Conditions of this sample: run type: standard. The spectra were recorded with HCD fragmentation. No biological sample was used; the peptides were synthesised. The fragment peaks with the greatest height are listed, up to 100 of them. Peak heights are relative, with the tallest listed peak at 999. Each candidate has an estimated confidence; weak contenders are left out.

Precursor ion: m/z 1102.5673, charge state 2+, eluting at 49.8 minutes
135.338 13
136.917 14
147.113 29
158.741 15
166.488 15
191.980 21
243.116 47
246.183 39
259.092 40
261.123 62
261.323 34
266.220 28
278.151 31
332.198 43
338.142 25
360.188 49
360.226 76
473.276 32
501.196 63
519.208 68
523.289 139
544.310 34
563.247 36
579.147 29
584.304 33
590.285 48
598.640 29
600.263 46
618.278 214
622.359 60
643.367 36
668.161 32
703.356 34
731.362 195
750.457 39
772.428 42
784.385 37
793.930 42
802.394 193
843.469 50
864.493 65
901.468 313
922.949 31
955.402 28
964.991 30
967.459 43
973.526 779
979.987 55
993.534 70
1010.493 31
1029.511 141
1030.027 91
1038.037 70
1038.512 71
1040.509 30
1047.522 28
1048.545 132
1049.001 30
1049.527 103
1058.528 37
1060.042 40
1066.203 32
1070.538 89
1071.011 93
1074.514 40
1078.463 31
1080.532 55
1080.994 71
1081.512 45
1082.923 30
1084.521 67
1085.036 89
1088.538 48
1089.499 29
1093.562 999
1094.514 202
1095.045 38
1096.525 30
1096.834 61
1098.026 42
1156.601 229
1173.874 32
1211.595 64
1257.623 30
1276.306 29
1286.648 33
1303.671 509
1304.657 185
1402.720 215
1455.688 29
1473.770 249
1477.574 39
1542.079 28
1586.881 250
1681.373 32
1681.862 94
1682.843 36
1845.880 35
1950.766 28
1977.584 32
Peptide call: EEPYVLAVFYENKVYNVK, probability 0.99
Elemental formula: C105H154N22O30; Calculated monoisotopic mass: 2203.1201 Da; Mass error: -0.0 ppm; Share of listed intensity explained: 67%; Measured neutral mass: 2203.120 Da
Labelled peaks:
* 147.113 = y1
* 246.183 = y2
* 259.092 = b2
* 261.123 = PY internal
* 360.226 = y3
* 473.276 = PYVL internal
* 501.196 = b4-H2O
* 519.208 = b4
* 523.289 = y4
* 544.310 = PYVLA internal
* 590.285 = a5
* 600.263 = b5-H2O
* 618.278 = b5
* 622.359 = y5
* 731.362 = b6
* 750.457 = y6
* 784.385 = b7-H2O
* 793.930 = y13^2+
* 802.394 = b7
* 843.469 = y14^2+
* 864.493 = y7
* 901.468 = b8
* 922.949 = b15^2+
* 973.526 = y16^2+
* 979.987 = b16^2+
* 993.534 = y8
* 1029.511 = b17^2+
* 1038.037 = y17^2+
* 1048.545 = b9
* 1093.562 = precursor-H2O^2+
* 1156.601 = y9
* 1211.595 = b10
* 1286.648 = y10-NH3
* 1303.671 = y10
* 1402.720 = y11
* 1473.770 = y12
* 1586.881 = y13
* 1681.862 = b14